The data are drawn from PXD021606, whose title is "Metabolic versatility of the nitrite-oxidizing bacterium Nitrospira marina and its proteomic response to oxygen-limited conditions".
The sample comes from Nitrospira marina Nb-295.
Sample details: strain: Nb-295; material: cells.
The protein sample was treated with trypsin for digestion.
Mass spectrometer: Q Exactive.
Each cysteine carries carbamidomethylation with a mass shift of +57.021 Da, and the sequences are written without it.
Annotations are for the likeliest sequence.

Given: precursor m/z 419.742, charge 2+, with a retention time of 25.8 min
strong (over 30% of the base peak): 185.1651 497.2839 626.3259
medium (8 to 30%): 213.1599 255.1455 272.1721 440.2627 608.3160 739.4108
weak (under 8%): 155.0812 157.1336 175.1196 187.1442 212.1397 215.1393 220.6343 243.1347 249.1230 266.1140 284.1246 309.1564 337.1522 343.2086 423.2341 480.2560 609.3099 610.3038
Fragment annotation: no ion series assigned
Match: unidentified